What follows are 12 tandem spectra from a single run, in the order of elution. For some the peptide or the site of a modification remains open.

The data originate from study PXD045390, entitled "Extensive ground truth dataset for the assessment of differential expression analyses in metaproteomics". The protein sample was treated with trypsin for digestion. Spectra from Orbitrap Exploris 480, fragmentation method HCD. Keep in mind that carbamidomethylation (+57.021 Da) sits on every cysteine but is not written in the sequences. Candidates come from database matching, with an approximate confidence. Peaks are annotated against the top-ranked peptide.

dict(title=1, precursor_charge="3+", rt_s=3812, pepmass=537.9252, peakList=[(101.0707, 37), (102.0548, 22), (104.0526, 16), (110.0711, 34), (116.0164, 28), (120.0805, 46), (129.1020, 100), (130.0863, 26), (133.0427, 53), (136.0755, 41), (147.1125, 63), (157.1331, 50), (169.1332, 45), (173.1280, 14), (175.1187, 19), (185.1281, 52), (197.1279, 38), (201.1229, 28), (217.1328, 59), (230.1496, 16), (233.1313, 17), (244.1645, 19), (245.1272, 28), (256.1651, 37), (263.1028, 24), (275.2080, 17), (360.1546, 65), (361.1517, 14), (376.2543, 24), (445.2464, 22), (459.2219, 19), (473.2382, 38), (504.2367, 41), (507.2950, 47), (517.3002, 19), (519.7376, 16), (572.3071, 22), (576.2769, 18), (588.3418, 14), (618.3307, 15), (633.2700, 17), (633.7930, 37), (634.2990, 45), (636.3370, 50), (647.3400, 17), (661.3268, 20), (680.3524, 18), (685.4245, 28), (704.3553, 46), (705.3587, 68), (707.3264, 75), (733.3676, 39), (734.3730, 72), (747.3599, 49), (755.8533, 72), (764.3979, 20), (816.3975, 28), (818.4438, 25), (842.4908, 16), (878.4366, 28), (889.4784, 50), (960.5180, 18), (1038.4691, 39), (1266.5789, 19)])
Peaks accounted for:
- immonium Q, 101.0707
- immonium E, 102.0548
- immonium M, 104.0526
- immonium F, 120.0805
- y1-18, 129.1020
- y1-17, 130.0863
- immonium C(cam), 133.0427
- y1, 147.1125
- a2, 169.1332
- b2, 197.1279
- y2, 275.2080
- int PFD, 360.1546
- y3, 376.2543
- b4, 459.2219
- int PFDI, 473.2382
- y12^3+, 504.2367
- y4, 507.2950
- y8^2+, 519.7376
- b5, 572.3071
- y9^2+, 576.2769
- y5-18, 618.3307
- int PFDIC, 633.2700
- y10^2+, 633.7930
- y10^2+ iso1, 634.2990
- y5, 636.3370
- y11^2+, 707.3264
- y12^2+, 755.8533
- y6, 764.3979
- y7, 878.4366
- y8, 1038.4691
- y10, 1266.5789
Candidates:
1. VPFDICNQEMTKK isolated at M+2 - 90%
Mods: only the fixed ones | Formula: C69H112N18O22S2 | Theoretical neutral mass: 1608.7640 Da | Matched intensity: 53% | Precursor neutral mass: 1610.754 Da (M+2 peak)

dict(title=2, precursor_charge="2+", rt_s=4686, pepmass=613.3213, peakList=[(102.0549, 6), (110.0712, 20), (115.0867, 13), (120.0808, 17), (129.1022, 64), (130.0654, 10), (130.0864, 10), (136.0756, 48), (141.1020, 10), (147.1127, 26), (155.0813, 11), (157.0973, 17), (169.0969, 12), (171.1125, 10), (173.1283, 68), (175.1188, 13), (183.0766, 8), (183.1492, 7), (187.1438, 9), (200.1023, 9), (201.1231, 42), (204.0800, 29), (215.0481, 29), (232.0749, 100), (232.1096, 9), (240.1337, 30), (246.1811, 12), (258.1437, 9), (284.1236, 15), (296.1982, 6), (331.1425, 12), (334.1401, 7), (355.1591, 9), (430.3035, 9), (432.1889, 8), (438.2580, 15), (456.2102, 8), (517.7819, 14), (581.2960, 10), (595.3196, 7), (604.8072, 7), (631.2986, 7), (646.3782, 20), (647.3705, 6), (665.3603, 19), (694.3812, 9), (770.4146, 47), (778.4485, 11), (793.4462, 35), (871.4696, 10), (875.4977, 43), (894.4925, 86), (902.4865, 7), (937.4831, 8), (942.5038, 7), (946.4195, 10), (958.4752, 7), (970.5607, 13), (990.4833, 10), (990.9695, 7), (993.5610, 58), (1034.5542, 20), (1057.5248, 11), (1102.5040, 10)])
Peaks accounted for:
- immonium E, 102.0549
- immonium F, 120.0808
- y1-18, 129.1022
- y1-17, 130.0864
- y1, 147.1127
- a2, 204.0800
- b2, 232.0749
- y2, 246.1811
- b3, 331.1425
- y4, 430.3035
- b4, 432.1889
- y6, 646.3782
- y7, 793.4462
- y8, 894.4925
- y9, 993.5610
Candidates:
1. ACVTFSEALVK isolated at M+1 - 99%
Mods: only the fixed ones | Formula: C54H89N13O17S | Theoretical neutral mass: 1223.6220 Da | Matched intensity: 40% | Precursor neutral mass: 1224.628 Da (M+1 peak)

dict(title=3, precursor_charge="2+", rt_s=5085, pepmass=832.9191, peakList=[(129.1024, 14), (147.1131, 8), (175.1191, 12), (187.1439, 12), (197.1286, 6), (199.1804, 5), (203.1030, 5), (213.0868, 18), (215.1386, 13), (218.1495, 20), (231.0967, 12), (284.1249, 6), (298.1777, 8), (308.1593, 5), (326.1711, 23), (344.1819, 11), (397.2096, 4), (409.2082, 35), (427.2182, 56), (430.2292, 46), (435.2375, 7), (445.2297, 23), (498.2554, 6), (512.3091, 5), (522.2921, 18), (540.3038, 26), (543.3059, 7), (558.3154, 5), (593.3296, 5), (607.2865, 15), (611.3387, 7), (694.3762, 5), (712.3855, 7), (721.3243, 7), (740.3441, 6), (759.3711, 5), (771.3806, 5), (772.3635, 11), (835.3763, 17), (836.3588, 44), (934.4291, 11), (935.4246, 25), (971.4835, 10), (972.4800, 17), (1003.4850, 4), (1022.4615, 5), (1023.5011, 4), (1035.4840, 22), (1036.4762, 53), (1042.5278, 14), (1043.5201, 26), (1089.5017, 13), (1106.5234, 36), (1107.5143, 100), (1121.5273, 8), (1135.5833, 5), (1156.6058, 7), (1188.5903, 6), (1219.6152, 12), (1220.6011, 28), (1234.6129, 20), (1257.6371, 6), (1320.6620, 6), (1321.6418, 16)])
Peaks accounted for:
- y1-18, 129.1024
- y1, 147.1131
- y2, 218.1495
- y4, 430.2292
- b15^2+, 759.3711
- y9, 1003.4850
- b10, 1022.4615
- b11, 1121.5273
- y11, 1188.5903
- b12, 1234.6129
Candidates:
1. AGISFGKDDMVIPDAK isolated at M+1 - 85%
Mods: none | Formula: C73H118N18O24S | Theoretical neutral mass: 1662.8287 Da | Matched intensity: 14% | Precursor neutral mass: 1663.824 Da (M+1 peak)

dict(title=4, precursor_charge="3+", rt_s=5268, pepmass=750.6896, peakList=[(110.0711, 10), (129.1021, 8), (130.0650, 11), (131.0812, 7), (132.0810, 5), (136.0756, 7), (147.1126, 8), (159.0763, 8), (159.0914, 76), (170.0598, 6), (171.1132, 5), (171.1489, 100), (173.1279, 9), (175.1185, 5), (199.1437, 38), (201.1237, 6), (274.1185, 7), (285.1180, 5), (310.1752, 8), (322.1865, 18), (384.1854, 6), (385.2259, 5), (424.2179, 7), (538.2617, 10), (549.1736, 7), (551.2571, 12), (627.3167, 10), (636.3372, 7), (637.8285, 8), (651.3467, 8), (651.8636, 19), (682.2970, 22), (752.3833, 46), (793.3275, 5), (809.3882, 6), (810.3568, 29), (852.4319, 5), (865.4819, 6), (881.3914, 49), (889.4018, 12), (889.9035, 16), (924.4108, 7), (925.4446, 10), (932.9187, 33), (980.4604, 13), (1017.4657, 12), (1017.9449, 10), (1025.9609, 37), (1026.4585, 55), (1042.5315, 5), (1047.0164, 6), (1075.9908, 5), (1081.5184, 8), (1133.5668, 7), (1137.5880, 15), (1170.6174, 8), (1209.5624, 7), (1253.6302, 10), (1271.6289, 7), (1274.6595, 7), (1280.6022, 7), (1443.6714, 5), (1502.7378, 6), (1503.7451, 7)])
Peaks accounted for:
- immonium H, 110.0711
- y1-18, 129.1021
- immonium Y, 136.0756
- y1, 147.1126
- immonium W, 159.0914
- a2, 171.1489
- b2, 199.1437
- int WS, 274.1185
- y2, 310.1752
- b3, 385.2259
- y3, 424.2179
- y4, 538.2617
- int WSCD, 549.1736
- y11^2+, 637.8285
- y5, 651.3467
- y6, 752.3833
- y14^2+, 809.3882
- y7, 865.4819
- y15^2+, 889.4018
- y15^2+ iso1, 889.9035
- y16-17^2+, 924.4108
- y16^2+, 932.9187
- y17^2+, 1025.9609
- y17^2+ iso1, 1026.4585
- y10, 1137.5880
- y11, 1274.6595
- y13, 1502.7378
- y13 iso1, 1503.7451
Candidates:
1. VVWSCDPMHGNTITLNNYK isolated at M+1 - 99%
Mods: only the fixed ones | Formula: C98H149N27O30S2 | Theoretical neutral mass: 2248.0405 Da | Matched intensity: 60% | Precursor neutral mass: 2249.047 Da (M+1 peak)

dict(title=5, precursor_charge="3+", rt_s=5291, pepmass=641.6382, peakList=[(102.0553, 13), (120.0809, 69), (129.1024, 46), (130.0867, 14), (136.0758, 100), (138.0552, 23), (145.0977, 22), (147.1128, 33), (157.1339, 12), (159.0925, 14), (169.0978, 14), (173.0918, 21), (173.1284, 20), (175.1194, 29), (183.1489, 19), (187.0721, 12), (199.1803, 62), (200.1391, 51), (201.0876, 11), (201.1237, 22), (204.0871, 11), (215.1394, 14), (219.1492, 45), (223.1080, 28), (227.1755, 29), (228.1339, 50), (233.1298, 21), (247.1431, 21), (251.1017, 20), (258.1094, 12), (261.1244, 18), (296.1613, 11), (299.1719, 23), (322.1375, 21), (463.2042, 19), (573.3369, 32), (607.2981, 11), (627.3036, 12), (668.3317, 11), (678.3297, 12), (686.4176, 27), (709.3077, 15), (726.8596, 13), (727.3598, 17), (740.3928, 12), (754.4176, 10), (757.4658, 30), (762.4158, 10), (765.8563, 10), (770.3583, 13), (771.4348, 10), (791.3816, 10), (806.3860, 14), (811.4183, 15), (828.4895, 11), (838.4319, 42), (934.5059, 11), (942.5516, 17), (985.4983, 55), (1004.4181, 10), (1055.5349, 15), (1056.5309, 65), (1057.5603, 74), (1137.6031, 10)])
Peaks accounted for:
- immonium E, 102.0553
- immonium Y, 136.0758
- immonium W, 159.0925
- y1, 175.1194
- a2, 223.1080
- b2, 251.1017
- b3, 322.1375
- y4, 627.3036
- y11^2+, 678.3297
- y12^2+, 726.8596
- y12^2+ iso1, 727.3598
- y5, 740.3928
- y13-18^2+, 791.3816
- y6, 811.4183
Candidates:
1. SYAM(+15.99)PAMENVALWHER isolated at M+2 - 75%
Precursor neutral mass: 1921.893 Da (M+2 peak)

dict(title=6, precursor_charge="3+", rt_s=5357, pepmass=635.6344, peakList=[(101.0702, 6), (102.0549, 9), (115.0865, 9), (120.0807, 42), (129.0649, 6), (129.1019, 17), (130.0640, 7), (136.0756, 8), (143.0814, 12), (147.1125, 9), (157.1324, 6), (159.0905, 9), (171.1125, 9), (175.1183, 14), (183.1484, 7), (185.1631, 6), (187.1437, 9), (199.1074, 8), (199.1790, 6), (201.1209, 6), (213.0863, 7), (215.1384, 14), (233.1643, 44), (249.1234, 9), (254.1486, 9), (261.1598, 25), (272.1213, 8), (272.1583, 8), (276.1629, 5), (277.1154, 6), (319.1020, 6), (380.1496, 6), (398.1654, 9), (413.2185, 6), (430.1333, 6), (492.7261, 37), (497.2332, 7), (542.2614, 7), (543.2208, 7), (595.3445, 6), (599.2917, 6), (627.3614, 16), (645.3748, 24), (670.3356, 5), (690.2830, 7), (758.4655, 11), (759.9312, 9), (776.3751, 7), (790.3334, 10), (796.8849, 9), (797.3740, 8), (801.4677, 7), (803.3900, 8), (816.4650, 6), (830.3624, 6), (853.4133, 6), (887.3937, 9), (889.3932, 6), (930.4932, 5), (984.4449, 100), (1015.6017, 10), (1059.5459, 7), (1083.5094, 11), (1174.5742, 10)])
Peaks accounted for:
- immonium E, 102.0549
- immonium F, 120.0807
- immonium W, 159.0905
- y1, 175.1183
- int TL-28, 187.1437
- int TL, 215.1384
- a2, 233.1643
- int FE-28, 249.1234
- int VPG, 254.1486
- b2, 261.1598
- int GTL, 272.1583
- y2, 276.1629
- int FE, 277.1154
- y3, 413.2185
- y8^2+, 492.7261
- y9^2+, 542.2614
- y5, 670.3356
- b6-18, 690.2830
- b7-18, 803.3900
- y6, 830.3624
- y7, 887.3937
- y8, 984.4449
- y9, 1083.5094
Candidates:
1. LFECGTLVPGCAWHTR isolated at M+1 - 99%
Mods: only the fixed ones | Formula: C84H126N24O23S2 | Theoretical neutral mass: 1902.8869 Da | Matched intensity: 54% | Precursor neutral mass: 1903.881 Da (M+1 peak)

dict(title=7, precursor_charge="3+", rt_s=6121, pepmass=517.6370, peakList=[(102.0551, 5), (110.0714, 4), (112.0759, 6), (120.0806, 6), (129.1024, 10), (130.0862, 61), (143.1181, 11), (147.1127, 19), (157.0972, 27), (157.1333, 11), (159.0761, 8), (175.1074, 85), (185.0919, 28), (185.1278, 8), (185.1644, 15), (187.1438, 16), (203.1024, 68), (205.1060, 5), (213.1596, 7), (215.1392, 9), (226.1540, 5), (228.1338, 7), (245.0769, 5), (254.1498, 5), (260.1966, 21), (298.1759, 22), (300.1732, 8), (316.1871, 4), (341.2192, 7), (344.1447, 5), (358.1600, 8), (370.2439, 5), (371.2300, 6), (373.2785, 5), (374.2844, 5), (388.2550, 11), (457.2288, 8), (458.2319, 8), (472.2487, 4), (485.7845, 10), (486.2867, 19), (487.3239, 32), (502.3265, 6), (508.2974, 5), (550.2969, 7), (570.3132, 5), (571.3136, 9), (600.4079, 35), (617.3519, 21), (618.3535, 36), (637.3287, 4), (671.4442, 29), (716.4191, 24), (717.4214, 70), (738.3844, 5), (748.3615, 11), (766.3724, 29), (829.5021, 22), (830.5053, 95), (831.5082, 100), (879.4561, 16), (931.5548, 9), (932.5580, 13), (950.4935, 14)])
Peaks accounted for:
- immonium E, 102.0551
- immonium H, 110.0714
- y1-18, 129.1024
- y1-17, 130.0862
- a2, 143.1181
- y1, 147.1127
- y2, 260.1966
- int LVQ, 341.2192
- y3-18, 370.2439
- y3-17, 371.2300
- y3, 388.2550
- y4, 487.3239
- b5, 550.2969
- y5, 600.4079
- b6, 637.3287
- y6, 671.4442
- b7-18, 748.3615
- b7, 766.3724
- b8, 879.4561
- b9, 950.4935
Candidates:
1. GLEHLSELALVQLK isolated at M+1 - 99%
Mods: none | Formula: C70H120N18O21 | Theoretical neutral mass: 1548.8875 Da | Matched intensity: 28% | Precursor neutral mass: 1549.889 Da (M+1 peak)

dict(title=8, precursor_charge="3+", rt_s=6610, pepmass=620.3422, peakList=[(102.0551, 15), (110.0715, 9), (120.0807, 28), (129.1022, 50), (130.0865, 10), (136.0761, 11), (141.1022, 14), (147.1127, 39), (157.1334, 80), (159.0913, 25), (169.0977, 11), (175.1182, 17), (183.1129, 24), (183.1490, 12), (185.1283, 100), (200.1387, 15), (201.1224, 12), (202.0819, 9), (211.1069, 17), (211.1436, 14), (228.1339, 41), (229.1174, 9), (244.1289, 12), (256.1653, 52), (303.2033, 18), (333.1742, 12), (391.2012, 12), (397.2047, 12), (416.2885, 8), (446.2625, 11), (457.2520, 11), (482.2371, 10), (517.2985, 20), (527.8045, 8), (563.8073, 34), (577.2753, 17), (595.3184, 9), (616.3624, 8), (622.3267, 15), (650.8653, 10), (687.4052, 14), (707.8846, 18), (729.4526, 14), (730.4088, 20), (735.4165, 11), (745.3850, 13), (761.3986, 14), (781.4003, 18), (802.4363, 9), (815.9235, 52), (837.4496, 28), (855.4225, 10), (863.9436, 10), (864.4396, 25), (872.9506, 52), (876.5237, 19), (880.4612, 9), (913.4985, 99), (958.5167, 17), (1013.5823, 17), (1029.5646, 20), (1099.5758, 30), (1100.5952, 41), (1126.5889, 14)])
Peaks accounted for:
- immonium E, 102.0551
- immonium F, 120.0807
- y1-18, 129.1022
- y1-17, 130.0865
- y1, 147.1127
- a2, 157.1334
- immonium W, 159.0913
- b2, 185.1283
- int DK, 244.1289
- b3, 256.1653
- y3, 333.1742
- int PEAV, 397.2047
- y4, 446.2625
- y9^2+, 457.2520
- y5, 517.2985
- int FDKW, 577.2753
- y6, 616.3624
- y7, 687.4052
- y13^2+, 745.3850
- y15^2+, 837.4496
- y9, 913.4985
- y10, 1099.5758
Candidates:
1. IAALFDKWPEAVALGEK isolated at M+1 - 99%
Mods: none | Formula: C88H136N20O24 | Theoretical neutral mass: 1857.0036 Da | Matched intensity: 48% | Precursor neutral mass: 1858.005 Da (M+1 peak)

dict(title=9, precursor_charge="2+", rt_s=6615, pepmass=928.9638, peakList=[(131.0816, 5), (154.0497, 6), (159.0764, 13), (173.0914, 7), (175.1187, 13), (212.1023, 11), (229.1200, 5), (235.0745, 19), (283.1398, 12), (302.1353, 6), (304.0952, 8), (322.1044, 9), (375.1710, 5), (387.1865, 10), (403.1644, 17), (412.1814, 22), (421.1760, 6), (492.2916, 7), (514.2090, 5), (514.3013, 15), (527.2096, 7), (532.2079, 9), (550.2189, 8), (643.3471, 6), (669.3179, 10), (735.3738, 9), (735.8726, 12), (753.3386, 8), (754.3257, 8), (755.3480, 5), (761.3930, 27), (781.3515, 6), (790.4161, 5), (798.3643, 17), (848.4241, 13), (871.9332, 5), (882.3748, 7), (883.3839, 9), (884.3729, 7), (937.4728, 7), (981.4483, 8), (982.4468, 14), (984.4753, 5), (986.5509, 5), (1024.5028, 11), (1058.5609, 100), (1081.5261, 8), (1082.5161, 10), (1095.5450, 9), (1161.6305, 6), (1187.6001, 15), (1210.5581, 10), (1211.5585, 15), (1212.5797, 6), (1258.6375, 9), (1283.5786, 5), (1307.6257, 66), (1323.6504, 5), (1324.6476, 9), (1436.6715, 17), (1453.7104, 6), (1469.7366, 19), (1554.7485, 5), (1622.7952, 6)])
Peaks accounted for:
- a2, 131.0816
- b2, 159.0764
- y1, 175.1187
- int PNA, 283.1398
- b4, 387.1865
- int PNAE, 412.1814
- y4, 492.2916
- b7, 669.3179
- y14^2+, 735.3738
- y14^2+ iso1, 735.8726
- y7, 761.3930
- b8, 798.3643
- y8, 848.4241
- y10, 1058.5609
- y11, 1187.6001
- y12, 1258.6375
- y14, 1469.7366
Candidates:
1. SALDPNAEPLSPGDFIGR isolated at M+1 - 99%
Mods: none | Formula: C81H126N22O28 | Theoretical neutral mass: 1854.9112 Da | Matched intensity: 42% | Precursor neutral mass: 1855.913 Da (M+1 peak)

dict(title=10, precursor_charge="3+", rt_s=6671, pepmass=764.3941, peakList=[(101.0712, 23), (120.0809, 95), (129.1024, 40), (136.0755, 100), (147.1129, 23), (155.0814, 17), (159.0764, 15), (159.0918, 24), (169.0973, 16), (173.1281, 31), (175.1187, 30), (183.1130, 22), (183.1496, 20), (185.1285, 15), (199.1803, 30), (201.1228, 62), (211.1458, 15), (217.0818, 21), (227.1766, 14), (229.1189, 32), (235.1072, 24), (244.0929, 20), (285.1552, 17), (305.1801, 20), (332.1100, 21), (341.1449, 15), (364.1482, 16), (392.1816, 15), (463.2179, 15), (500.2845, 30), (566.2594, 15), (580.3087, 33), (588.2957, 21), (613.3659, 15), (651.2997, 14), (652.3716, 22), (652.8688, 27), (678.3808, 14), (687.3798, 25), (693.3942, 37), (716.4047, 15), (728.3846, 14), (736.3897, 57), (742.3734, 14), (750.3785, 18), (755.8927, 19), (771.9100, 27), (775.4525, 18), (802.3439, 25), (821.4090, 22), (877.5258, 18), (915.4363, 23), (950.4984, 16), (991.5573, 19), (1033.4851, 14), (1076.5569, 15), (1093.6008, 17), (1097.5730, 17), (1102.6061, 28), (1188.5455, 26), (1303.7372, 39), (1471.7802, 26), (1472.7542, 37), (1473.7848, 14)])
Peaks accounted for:
- immonium Q, 101.0712
- immonium F, 120.0809
- immonium W, 159.0918
- a2, 173.1281
- y1, 175.1187
- b2-18, 183.1130
- b2, 201.1228
- int ANV, 285.1552
- b4, 463.2179
- y4, 500.2845
- y12^2+, 736.3897
- y13^2+, 771.9100
- y6, 775.4525
- y8, 1076.5569
- y12, 1471.7802
Candidates:
1. VTFDANVAPGLQWDFKPVER isolated at M+2 - 85%
2. VTFDAN(+0.98)VAPGLQWDFKPVER isolated at M+1 - 5%
Mods: none | Formula: C106H157N27O30 | Theoretical neutral mass: 2288.1590 Da | Matched intensity: 31% | Precursor neutral mass: 2290.160 Da (M+2 peak)

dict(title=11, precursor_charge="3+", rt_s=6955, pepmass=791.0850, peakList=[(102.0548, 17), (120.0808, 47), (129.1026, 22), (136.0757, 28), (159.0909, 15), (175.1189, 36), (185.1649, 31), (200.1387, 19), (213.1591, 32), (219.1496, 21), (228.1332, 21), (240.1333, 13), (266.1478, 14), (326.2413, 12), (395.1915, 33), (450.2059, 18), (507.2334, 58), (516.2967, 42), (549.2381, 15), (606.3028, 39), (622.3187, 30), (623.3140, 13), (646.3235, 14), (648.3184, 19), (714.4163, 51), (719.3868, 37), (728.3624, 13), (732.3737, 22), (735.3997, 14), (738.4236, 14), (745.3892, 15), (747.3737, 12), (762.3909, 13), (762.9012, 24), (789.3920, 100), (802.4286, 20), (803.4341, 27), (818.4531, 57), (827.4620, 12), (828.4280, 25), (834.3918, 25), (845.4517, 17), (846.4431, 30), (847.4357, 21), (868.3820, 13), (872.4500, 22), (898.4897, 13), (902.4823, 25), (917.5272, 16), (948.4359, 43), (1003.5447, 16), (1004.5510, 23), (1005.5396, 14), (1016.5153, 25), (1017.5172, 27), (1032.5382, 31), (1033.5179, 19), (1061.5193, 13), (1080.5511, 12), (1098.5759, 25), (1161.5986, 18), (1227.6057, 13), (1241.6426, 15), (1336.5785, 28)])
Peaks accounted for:
- immonium E, 102.0548
- y1, 175.1189
- b3-18, 240.1333
- int PPA, 266.1478
- int PPAE, 395.1915
- y4, 516.2967
- int PPAELN, 622.3187
- b6, 646.3235
- b7-17, 728.3624
- y6, 732.3737
- b7, 745.3892
- y14^2+, 762.3909
- y7, 789.3920
- b8-18, 828.4280
- b8, 846.4431
- y8, 902.4823
- y9, 1016.5153
- y9 iso1, 1017.5172
- y11-17, 1241.6426
Candidates:
1. VSAIQM(+15.99)VTPPAELNLGSEPMLR isolated at M+2 - 90%
Mods: oxidation on M6 | Formula: C102H173N27O33S2 | Theoretical neutral mass: 2368.2131 Da | Matched intensity: 32% | Precursor neutral mass: 2370.233 Da (M+2 peak)

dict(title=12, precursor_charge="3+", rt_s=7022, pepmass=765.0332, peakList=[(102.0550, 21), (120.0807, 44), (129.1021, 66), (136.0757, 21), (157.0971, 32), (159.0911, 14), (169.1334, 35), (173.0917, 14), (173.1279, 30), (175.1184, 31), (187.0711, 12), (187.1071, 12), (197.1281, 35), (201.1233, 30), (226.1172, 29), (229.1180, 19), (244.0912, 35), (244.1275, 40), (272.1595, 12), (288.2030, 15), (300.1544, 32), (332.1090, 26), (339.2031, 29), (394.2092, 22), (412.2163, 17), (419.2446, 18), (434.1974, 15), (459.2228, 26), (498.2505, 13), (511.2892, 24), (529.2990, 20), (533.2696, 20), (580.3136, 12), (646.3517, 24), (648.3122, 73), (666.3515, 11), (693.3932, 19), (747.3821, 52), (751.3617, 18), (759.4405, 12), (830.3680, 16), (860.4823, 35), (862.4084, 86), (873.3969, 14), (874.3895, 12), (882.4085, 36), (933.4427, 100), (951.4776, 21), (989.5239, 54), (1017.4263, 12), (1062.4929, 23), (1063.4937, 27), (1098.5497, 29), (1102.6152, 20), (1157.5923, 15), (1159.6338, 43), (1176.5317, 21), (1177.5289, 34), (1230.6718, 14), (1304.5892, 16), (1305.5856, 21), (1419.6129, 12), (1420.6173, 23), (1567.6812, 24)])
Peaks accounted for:
- immonium E, 102.0550
- immonium F, 120.0807
- a2, 129.1021
- b2, 157.0971
- int PV-28, 169.1334
- int AT, 173.0917
- int SI-28, 173.1279
- y1, 175.1184
- int AN(+0.98), 187.0711
- int VS, 187.1071
- int PV, 197.1281
- int SI, 201.1233
- b3-18, 226.1172
- int DGA, 244.0912
- b3, 244.1275
- int SIA, 272.1595
- y2, 288.2030
- b4-18, 339.2031
- y3, 419.2446
- int PVFD, 459.2228
- b6-18, 511.2892
- b6, 529.2990
- y5, 648.3122
- y6, 747.3821
- y7, 862.4084
- y16-18^2+, 873.3969
- y16^2+, 882.4085
- y8, 933.4427
- y9, 1062.4929
- y9 iso1, 1063.4937
- y10, 1177.5289
- y12, 1305.5856
- y13, 1420.6173
- y14, 1567.6812
Candidates:
1. GVSIATPVFDGAN(+0.98)EADVNDMLR isolated at M+1 - 70%
2. GVSIATPVFDGANEADVNDMLR isolated at M+2 - 20%
Precursor neutral mass: 2292.078 Da (M+1 peak)